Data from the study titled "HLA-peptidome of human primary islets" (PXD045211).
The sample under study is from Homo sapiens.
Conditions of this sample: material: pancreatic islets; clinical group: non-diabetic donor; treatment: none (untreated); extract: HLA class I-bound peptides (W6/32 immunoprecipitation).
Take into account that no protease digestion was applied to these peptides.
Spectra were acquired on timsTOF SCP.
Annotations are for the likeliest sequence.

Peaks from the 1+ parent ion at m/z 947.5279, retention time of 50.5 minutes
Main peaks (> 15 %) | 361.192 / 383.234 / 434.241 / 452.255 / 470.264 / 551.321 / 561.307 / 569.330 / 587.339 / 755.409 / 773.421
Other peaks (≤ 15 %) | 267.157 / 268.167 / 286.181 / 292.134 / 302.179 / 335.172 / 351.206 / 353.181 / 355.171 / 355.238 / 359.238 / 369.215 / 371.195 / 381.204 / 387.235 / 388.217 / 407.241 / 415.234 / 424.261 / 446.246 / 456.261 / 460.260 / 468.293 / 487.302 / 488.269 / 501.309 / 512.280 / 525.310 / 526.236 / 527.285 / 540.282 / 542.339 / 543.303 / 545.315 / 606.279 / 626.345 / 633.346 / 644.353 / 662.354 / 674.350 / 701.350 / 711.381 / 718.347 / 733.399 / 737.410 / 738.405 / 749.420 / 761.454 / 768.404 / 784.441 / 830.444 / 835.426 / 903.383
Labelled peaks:
m/z 361.192: y3
m/z 460.260: y4
m/z 561.307: y5
m/z 662.354: y6
m/z 286.181: b3
m/z 387.235: b4
m/z 488.269: b5
m/z 587.339: b6
m/z 773.421: b7
m/z 830.444: b8
m/z 543.303: y5-H2O
m/z 644.353: y6-H2O
m/z 369.215: b4-H2O
m/z 470.264: b5-H2O
m/z 569.330: b6-H2O
m/z 755.409: b7-H2O
Likeliest peptide: SVVTTVWGV
Probability: 99%
Competing matches: none
Modifications: none | Molecular formula: C44H70N10O13 | Calculated mass: 946.5124 Da | Precursor error: +8.7 ppm | Share of listed intensity explained: 45% | Cleavages seen: 6 of 8 | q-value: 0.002 | Precursor neutral mass: 946.521 Da